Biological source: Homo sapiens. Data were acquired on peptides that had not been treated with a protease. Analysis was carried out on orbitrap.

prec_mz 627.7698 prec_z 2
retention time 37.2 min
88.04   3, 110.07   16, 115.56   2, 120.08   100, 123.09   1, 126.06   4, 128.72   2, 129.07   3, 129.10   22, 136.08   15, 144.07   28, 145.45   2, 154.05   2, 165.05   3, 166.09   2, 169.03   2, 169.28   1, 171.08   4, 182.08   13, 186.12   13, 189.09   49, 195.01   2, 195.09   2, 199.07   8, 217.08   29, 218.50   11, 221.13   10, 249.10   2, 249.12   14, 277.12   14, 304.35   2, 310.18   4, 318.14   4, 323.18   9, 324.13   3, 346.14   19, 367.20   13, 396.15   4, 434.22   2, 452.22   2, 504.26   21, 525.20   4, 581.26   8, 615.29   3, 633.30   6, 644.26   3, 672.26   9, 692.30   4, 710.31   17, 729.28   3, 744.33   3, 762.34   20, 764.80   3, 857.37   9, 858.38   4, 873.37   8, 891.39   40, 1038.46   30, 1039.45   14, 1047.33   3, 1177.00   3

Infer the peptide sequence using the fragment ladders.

Precursor neutral mass is 1253.525 Da (m/z 627.7698, charge state 2+).

Starting from water plus a proton (19.018), the y series reads from the C-terminus:
y1 182.08: +163.06 = Y
y2 310.18: +128.10 = K
y3 367.20: +57.02 = G
y4 504.26: +137.06 = H
y5 633.30: +129.04 = E
y6 762.34: +129.04 = E
y7 891.39: +129.05 = E
y8 1038.46: +147.07 = F
Spacing between the final y ion and MH+: 216.07 = possibly D + T, or E + S

From these steps alone: (216.07 Da)FEEEHGKY.

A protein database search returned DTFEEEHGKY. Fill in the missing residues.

DT accounts for the 216.07 gap (calc. 216.075).
Whole peptide: calculated 1253.520 Da, measured 1253.525.

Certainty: 99%
Peak assignments:
mz,ion
88.04,a1
110.07,imm H
120.08,imm F
136.08,imm Y
182.08,y1
186.12,GK internal
189.09,a2
195.09,HG internal
199.07,b2-H2O
217.08,b2
221.13,TF-CO internal
249.12,TF internal
277.12,FE internal
310.18,y2
323.18,HGK internal
324.13,EHG internal
346.14,b3-H2O
367.20,y3
396.15,EEH internal
452.22,EHGK internal
504.26,y4
525.20,EEEH internal
615.29,y5-H2O
633.30,y5
744.33,y6-H2O
762.34,y6
873.37,y7-H2O
891.39,y7
1038.46,y8